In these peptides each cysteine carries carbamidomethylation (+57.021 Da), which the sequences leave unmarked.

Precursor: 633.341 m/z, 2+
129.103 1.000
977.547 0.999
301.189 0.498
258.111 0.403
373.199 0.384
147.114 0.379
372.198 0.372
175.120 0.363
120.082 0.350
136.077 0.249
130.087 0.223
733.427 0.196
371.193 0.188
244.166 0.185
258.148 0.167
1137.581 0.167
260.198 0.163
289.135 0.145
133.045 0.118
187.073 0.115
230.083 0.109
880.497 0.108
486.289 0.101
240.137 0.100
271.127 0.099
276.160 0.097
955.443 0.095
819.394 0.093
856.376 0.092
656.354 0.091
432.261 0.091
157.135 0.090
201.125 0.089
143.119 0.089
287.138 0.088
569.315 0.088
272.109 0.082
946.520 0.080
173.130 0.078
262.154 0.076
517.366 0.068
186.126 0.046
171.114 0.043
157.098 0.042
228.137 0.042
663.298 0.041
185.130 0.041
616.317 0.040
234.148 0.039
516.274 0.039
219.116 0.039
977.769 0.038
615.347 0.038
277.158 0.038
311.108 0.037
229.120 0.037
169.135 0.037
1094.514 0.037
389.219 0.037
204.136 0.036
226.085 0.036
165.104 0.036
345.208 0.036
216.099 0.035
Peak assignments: 175.120 y1, 733.427 y7, 880.497 y8, 977.547 y9, 1137.581 y10, 289.135 b2, 615.347 y6-NH3, 271.127 b2-H2O, 272.109 b2-NH3, 240.137 int(GTV-H2O), 258.148 int(GTV), 120.082 immonium F, 133.045 immonium C(cam)
Putative peptide: KCPFTGTVSIR
Conf.: 0.99
PTMs: only the fixed ones
Molecular formula: C55H92N16O16S
Matched intensity: 31%
Backbone bonds with an ion: 5 of 10
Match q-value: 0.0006
Observed mass: 1264.667 Da
Order not shown by the fragments: T5-I10

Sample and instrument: Sample organism: Arabidopsis thaliana. Conditions of this sample: strain: Col-0; genotype: wild type; material: seedlings (cotyledons); treatment: lincomycin; time: 6 days after sowing; extract: soluble protein fraction. Proteolytic enzyme: trypsin. The measurements were made on Q Exactive.